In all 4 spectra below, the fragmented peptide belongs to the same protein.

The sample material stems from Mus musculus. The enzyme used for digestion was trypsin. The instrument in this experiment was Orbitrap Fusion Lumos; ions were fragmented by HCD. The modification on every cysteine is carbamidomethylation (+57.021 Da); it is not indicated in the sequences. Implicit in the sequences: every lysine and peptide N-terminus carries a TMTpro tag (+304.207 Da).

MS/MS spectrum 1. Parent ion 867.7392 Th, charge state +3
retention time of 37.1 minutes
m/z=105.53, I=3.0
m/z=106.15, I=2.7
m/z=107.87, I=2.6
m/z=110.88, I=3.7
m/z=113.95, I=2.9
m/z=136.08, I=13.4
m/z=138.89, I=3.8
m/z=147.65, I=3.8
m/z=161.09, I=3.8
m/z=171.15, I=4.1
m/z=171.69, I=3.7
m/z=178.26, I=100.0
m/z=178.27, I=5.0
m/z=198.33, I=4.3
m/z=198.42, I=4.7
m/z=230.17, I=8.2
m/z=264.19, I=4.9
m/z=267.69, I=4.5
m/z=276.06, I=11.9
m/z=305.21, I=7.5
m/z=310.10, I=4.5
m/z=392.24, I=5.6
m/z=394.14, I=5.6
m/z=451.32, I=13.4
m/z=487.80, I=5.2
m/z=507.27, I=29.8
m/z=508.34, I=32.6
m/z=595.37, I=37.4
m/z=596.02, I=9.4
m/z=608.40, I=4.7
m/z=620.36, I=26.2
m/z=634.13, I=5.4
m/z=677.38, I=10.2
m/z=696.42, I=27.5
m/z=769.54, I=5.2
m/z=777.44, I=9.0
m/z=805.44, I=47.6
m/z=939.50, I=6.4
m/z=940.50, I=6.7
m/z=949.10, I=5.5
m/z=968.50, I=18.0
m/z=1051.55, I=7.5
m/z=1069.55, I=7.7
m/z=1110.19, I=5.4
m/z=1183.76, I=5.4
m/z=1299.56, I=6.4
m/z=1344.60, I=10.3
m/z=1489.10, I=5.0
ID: SDIGQYTCDCGTDQTSGK
Confidence: confident
Not ruled out: n/a
Interpreted peaks: Imm-Y = 136.08, internal-CD = 276.06, whole tag = 305.21, b1 = 392.24, y1 = 451.32, b2 = 507.27, y2 = 508.34, y3 = 595.37, b3 = 620.36, b4 = 677.38, y4 = 696.42, a5 = 777.44, b5 = 805.44, y6 = 939.50, a6 = 940.50, b6 = 968.50, b7-18 = 1051.55, b7 = 1069.55, b9 = 1344.60

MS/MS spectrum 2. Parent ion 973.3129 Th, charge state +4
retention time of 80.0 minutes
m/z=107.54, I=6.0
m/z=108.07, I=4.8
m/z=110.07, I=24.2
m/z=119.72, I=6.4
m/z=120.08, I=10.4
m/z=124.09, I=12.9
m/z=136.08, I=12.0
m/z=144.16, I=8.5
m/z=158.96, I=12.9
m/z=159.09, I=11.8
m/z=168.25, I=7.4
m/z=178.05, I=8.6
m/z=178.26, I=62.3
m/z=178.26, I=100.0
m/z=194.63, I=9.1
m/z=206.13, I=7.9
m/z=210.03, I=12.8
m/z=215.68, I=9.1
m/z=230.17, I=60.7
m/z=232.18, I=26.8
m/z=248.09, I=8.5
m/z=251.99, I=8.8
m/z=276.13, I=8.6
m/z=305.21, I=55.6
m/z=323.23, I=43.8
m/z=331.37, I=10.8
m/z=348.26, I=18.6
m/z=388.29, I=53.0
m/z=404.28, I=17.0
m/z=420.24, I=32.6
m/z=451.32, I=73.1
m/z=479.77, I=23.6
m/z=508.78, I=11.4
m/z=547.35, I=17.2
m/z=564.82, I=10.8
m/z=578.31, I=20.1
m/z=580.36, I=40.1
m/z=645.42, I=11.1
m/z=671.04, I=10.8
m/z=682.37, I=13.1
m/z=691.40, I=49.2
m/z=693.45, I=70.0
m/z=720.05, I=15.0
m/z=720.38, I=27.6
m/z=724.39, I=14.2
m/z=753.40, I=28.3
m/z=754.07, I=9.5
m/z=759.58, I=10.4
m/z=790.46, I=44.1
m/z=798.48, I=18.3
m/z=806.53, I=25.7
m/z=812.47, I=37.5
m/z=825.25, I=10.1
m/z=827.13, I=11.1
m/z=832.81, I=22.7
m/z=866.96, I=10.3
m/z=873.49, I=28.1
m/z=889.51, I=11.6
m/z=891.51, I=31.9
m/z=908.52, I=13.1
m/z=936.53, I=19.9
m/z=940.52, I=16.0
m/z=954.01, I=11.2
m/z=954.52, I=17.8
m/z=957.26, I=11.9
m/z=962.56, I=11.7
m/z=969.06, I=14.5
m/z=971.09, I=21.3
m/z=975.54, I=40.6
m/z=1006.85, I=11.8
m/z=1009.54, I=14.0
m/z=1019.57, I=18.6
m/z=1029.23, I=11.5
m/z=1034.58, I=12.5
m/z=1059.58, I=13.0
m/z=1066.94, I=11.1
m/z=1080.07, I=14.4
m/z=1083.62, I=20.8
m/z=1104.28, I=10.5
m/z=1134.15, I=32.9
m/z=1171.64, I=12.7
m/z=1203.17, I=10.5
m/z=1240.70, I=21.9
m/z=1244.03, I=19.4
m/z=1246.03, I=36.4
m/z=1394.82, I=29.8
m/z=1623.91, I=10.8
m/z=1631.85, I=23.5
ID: DSALVTWNKPNDGGKPITNYILEK
Confidence: confident
Not ruled out: n/a
Interpreted peaks: Imm-Y = 136.08, Imm-W = 159.09, whole tag = 305.21, b1 = 420.24, y1 = 451.32, internal-GGK = 547.35, b3 = 578.31, y2 = 580.36, b4 = 691.40, y3 = 693.45, b5 = 790.46, y4 = 806.53, b9^2 = 812.47, b15^3 = 832.81, b6-18 = 873.49, b6 = 891.51, b18^3 = 936.53, y12-17^2 = 962.56, precursor-17^4 = 969.06, y12^2 = 971.09, b12^2 = 975.54, b7-18 = 1059.58, y6 = 1083.62, y15^2 = 1134.15, y9 = 1394.82

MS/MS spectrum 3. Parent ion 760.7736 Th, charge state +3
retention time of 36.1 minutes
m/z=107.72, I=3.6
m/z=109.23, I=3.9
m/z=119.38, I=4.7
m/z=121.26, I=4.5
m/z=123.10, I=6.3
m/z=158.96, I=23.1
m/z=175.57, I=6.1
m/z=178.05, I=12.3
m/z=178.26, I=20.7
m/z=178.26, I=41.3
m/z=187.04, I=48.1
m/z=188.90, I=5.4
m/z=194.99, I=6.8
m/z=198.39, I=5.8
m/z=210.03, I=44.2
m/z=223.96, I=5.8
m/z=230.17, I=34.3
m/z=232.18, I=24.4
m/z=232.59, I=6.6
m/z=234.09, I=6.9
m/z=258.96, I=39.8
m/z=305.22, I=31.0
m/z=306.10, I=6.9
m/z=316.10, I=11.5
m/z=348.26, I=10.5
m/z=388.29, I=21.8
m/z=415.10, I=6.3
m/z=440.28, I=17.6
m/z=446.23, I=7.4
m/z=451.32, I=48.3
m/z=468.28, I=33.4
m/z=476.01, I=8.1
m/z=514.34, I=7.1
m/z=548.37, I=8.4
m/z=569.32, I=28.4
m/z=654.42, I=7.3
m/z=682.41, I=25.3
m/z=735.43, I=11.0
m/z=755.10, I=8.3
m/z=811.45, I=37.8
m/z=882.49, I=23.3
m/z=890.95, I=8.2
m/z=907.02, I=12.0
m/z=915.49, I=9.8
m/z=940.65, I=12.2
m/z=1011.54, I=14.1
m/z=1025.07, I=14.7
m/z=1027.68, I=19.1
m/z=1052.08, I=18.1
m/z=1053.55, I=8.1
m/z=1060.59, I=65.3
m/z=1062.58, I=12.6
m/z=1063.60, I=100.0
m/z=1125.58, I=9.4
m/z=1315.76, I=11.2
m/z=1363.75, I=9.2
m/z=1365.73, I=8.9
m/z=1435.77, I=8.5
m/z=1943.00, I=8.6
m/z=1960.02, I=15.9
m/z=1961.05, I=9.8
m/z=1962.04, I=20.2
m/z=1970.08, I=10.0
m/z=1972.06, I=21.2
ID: YTIEAENQSGKK
Confidence: confident
Not ruled out: n/a
Interpreted peaks: whole tag = 305.22, a1 = 440.28, y1 = 451.32, b1 = 468.28, y4^2 = 514.34, b2 = 569.32, a3 = 654.42, b3 = 682.41, y8^2 = 735.43, precursor-17^3 = 755.10, b4 = 811.45, b5 = 882.49, y11^2 = 907.02, b11^2 = 915.49, y3 = 940.65, b6 = 1011.54, y4 = 1027.68, b7 = 1125.58

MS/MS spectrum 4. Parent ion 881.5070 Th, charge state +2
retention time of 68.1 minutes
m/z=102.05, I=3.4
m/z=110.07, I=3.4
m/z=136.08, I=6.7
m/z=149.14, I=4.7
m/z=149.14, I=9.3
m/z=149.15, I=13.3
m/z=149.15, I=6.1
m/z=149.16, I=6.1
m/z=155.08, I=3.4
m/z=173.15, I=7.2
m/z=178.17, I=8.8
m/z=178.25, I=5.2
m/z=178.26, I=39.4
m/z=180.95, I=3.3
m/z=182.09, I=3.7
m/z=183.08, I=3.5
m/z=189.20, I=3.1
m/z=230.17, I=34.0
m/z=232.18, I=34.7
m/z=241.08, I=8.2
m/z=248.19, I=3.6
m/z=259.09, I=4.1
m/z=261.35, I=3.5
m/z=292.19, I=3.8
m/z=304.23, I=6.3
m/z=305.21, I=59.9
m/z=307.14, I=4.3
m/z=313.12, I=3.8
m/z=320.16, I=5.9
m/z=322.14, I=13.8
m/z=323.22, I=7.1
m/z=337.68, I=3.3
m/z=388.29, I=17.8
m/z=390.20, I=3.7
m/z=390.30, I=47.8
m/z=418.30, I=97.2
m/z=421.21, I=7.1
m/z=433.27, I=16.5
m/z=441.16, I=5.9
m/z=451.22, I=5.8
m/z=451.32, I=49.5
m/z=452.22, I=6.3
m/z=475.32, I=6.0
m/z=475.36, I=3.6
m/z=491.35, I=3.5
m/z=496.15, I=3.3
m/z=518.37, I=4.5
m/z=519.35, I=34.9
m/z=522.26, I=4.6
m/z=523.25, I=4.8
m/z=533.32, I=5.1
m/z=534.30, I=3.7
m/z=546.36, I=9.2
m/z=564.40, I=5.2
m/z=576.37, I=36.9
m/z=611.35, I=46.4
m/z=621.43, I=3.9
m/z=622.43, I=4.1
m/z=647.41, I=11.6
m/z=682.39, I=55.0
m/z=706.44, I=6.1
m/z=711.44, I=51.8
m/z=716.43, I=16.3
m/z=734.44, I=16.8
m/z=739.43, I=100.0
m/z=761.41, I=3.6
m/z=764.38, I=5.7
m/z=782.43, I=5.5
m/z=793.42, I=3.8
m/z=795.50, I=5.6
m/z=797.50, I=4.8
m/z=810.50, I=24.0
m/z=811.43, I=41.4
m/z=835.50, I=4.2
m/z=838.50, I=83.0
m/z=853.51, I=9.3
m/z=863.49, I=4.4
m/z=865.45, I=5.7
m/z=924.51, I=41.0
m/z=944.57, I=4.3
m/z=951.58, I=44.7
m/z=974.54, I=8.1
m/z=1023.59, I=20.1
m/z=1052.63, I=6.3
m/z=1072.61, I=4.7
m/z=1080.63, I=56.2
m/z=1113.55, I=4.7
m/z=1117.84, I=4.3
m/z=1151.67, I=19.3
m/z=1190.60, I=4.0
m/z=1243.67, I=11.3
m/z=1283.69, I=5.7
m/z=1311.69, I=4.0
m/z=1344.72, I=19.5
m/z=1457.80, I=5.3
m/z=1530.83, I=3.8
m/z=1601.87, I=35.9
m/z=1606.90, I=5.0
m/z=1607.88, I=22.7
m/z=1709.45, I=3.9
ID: LTGYVLEACK
Confidence: confident
Not ruled out: n/a
Interpreted peaks: Imm-E = 102.05, Imm-Y = 136.08, whole tag = 305.21, internal-GYV = 320.16, internal-TGY = 322.14, a1 = 390.30, b1 = 418.30, internal-TGYV = 421.21, y1 = 451.32, a2 = 491.35, b2 = 519.35, b3 = 576.37, y2 = 611.35, y3 = 682.39, a4 = 711.44, b4 = 739.43, y4-18 = 793.42, a5 = 810.50, y4 = 811.43, b5 = 838.50, y5 = 924.51, b6 = 951.58, y6 = 1023.59, a7 = 1052.63, b7 = 1080.63, b8 = 1151.67, y8 = 1243.67, a9 = 1283.69, b9 = 1311.69, y9 = 1344.72

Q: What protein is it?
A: Titin (Ttn, A2ASS6).